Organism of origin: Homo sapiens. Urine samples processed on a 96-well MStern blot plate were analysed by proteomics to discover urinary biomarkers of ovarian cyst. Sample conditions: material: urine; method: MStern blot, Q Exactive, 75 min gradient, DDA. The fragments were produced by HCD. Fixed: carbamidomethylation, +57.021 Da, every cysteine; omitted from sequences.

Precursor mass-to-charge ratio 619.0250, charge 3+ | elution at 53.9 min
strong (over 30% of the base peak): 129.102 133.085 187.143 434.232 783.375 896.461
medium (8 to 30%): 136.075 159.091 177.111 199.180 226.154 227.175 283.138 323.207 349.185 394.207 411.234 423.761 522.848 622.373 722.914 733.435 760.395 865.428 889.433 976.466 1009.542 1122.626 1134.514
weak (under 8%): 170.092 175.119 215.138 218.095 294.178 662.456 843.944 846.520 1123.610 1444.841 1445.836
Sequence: KPGQPPKLLIYWASTR (very high)
Elemental formula: C88H139N23O21 | Monoisotopic mass: 1854.0516 Da | Mass error: +0.9 ppm | From protein: Immunoglobulin kappa variable 4-1 (IGKV4-1, P06312) | Position in protein: 65-80 | Precursor neutral mass: 1854.053 Da | Order not fixed by the main ion series: K1-P2, G3-Q4, P5-K7, Y11-W12, A13-T15
Annotation: 133.085 is b3-H2O 2+ | 136.075 is Y immonium | 159.091 is W immonium | 175.119 is y1 | 199.180 is int(LL-CO) | 226.154 is b2 | 227.175 is int(LL) | 283.138 is int(PGQ) | 323.207 is int(PPK) | 394.207 is b4-NH3 | 411.234 is b4 | 423.761 is b8 2+ | 434.232 is y4 | 662.456 is int(PPKLLI) | 722.914 is y12 2+ | 733.435 is b7 | 783.375 is y6 | 846.520 is b8 | 896.461 is y7 | 1009.542 is y8 | 1122.626 is y9 | 1444.841 is y12 | 1445.836 is y12 13C